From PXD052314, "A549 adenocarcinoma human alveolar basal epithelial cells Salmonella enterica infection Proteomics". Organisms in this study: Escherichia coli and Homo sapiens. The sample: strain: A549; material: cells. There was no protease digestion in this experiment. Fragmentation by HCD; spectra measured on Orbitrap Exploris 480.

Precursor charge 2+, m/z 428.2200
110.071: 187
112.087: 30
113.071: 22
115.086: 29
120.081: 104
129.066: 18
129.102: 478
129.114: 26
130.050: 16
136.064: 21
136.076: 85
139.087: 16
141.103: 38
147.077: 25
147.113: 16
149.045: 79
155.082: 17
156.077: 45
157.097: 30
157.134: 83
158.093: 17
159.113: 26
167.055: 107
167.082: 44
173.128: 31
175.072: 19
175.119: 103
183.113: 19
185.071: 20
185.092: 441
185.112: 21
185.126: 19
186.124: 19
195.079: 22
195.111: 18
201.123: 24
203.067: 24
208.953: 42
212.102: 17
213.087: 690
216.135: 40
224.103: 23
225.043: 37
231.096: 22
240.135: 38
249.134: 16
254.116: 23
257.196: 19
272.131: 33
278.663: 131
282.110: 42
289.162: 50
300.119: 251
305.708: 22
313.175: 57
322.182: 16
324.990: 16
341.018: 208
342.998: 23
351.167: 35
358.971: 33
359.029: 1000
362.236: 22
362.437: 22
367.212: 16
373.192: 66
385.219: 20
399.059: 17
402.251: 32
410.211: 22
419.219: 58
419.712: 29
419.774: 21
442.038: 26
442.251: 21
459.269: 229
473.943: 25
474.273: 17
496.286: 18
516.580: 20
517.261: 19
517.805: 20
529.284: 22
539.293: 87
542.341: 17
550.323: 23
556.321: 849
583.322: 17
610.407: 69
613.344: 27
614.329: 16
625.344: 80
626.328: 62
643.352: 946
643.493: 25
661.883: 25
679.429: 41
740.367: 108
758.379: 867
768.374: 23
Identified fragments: 112.087 Imm-R-NH3 | 129.114 Imm-R | 155.082 PG internal | 158.093 y1-NH3 | 175.072 DS-CO internal | 175.119 y1 | 185.092 a2 | 195.079 b2-H2O | 203.067 DS internal | 213.087 b2 | 278.663 y5^2 | 282.110 b3-H2O | 289.162 y2 | 300.119 b3 | 313.175 y6-H2O^2 | 322.182 y6^2 | 385.219 y3-NH3 | 459.269 y4 | 539.293 y5-NH3 | 556.321 y5 | 625.344 y6-H2O | 626.328 y6-NH3 | 643.352 y6 | 740.367 y7-H2O | 758.379 y7
Candidate sequences: {"PDSPGLNR": "99%"}
Monoisotopic mass: 854.4246 Da
Explained intensity: 56%
From protein: Sepiapterin reductase (SPR, P35270)
Protein positions: 143-150
Species: Homo sapiens
Neutral mass: 854.425 Da